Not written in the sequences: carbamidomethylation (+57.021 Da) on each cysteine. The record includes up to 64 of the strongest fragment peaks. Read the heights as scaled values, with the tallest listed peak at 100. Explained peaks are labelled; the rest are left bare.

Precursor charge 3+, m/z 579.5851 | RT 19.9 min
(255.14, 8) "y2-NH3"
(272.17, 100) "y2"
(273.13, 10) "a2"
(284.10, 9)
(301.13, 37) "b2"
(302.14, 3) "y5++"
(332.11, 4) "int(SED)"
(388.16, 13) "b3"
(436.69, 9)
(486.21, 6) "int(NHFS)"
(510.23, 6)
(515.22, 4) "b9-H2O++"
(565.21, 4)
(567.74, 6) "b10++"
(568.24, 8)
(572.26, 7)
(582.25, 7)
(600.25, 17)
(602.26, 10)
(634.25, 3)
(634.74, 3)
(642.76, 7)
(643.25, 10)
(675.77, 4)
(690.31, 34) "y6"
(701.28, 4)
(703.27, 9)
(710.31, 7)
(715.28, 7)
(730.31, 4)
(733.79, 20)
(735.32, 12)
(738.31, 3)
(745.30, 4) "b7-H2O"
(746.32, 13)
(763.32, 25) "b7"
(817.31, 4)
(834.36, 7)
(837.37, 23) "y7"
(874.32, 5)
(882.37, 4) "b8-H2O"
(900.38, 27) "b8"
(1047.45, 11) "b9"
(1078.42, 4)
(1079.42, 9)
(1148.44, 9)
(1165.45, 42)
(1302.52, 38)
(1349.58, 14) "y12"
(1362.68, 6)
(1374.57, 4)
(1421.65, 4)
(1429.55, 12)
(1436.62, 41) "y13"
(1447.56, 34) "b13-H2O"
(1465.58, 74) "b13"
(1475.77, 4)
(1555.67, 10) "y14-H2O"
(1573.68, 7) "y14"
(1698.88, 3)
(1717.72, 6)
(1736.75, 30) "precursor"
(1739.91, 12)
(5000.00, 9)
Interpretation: YHSGFGNHFSSEDPR
Estimated confidence: secure, 99%
Monoisotopic mass: 1735.7339 Da; Backbone bonds with an ion: 8 of 14; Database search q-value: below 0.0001; Residues the ladder does not order: G4-N7, S11-D13, P14-R15

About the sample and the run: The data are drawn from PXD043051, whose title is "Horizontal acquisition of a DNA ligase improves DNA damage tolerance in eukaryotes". Sampled organism(s): Adineta vaga. The sample: material: whole animal soluble protein extract. The digestion used trypsin. Data were collected on timsTOF Pro.